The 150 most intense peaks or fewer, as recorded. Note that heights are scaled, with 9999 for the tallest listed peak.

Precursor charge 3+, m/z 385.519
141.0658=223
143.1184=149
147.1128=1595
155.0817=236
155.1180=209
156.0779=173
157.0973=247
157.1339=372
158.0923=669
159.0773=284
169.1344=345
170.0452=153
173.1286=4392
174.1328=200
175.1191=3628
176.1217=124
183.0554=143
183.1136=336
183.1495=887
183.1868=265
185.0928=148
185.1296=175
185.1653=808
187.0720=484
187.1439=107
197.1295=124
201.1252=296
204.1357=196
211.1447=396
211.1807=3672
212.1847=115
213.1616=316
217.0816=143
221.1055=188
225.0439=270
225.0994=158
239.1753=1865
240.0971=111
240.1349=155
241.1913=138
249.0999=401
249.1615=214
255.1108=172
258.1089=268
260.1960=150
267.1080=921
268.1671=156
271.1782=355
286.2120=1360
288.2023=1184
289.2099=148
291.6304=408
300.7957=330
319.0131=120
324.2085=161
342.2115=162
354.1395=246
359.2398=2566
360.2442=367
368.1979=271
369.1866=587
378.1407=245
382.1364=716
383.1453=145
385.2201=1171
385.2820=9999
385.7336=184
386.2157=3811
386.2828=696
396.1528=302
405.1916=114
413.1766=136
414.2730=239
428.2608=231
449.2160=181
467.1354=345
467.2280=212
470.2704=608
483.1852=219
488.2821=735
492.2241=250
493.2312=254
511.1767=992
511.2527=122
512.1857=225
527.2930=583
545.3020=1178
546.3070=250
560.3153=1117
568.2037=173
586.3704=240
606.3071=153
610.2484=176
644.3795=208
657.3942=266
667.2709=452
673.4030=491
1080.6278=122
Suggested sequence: N[+0.9840]EHEVGEAIR
Match confidence: fairly confident, 95%
Could also be: -
Chemical formula: C47H75N15O19 | Explained intensity: 27% | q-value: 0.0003 | Protein's organism: Rattus norvegicus | Measured neutral mass: 1153.535 Da | Order taken from the database: N1-H3
Fragment assignments:
158.0923: y1-NH3
175.1191: y1
176.1217: y1 isotope
183.0554: b3-NH3²⁺
217.0816: a2
240.0971: internal GEA-H2O
258.1089: internal GEA
271.1782: y2-NH3
288.2023: y2
342.2115: y3-NH3
354.1395: a3
359.2398: y3
360.2442: y3 isotope
378.1407: internal EHE-H2O
382.1364: b3
396.1528: internal EHE
470.2704: y4-H2O
483.1852: a4
488.2821: y4
511.1767: b4
511.2527: y9-H2O²⁺
527.2930: y5-H2O
545.3020: y5
546.3070: y5 isotope
610.2484: b5
644.3795: y6
667.2709: b6

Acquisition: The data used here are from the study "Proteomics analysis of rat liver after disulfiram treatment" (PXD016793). The sample material stems from Rattus norvegicus. Experimental condition: strain: Sprague-Dawley; material: liver; treatment: disulfiram; dose: 100 mg/kg body weight; medium: standard diet; time: 12 weeks. The protease here was trypsin. These are HCD spectra acquired on Q Exactive.